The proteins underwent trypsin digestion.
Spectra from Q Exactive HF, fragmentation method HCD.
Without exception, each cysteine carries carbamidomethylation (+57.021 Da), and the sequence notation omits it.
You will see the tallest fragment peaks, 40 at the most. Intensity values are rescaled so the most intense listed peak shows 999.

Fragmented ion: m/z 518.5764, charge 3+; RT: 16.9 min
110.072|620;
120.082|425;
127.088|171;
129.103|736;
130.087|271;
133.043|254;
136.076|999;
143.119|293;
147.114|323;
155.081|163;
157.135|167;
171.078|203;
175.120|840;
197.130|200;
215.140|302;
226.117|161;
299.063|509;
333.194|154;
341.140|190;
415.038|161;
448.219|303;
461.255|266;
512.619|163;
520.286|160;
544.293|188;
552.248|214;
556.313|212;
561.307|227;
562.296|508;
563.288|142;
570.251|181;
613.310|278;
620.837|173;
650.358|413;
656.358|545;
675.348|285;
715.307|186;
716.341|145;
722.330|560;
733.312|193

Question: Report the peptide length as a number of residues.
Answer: Number of residues: 14.

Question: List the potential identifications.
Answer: PQDAGTYVCTATNR [99%]

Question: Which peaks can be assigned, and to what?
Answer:
136.076 imm(Y)
175.120 y1+
722.330 y6+
562.296 y5+
461.255 y4+
133.043 imm(C(cam))
552.248 b6-H2O+
733.312 b7+
341.140 b3+
544.293 y5-H2O+
715.307 b7-H2O+
570.251 b6+
226.117 b2+

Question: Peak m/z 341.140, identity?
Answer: For m/z 341.140, the assignment is b3+: the first 3 residues (PQD), charge 1+.

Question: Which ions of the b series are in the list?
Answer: b2, b3, b6 and b7.

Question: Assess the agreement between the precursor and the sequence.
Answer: Theoretical m/z = 518.5719, thus error = +8.6 ppm.